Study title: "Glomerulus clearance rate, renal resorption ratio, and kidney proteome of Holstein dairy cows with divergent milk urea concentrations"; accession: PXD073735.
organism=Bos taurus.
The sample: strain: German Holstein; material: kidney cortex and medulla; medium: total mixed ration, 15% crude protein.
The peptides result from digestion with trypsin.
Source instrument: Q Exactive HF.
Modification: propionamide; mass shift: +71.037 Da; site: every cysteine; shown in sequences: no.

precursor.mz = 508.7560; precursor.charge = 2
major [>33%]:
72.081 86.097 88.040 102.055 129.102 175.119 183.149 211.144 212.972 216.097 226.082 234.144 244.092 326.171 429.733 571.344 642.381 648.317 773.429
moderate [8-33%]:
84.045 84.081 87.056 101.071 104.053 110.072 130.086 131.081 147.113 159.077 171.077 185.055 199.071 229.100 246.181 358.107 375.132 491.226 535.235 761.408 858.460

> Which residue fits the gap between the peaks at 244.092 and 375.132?
A gap of 131.040 fits methionine (M), residue mass 131.040.

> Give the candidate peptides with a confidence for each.
NEMAPVEVK (0.99)

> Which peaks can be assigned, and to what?
147.113 y1, 246.181 y2, 571.344 y5, 642.381 y6, 773.429 y7, 244.092 b2, 375.132 b3, 129.102 y1-H2O, 130.086 y1-NH3, 226.082 b2-H2O, 358.107 b3-NH3, 87.056 a1, 216.097 a2, 326.171 internal-PVE, 72.081 imm. V, 84.045 imm. E-H2O, 84.081 imm. K-NH3, 102.055 imm. E, 104.053 imm. M

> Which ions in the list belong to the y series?
y1, y2, y5, y6 and y7.

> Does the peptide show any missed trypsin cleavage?
Zero missed sites.

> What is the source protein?
3-ketoacyl-CoA thiolase, mitochondrial (ACAA2, Q3T0R7), residues 201 to 209.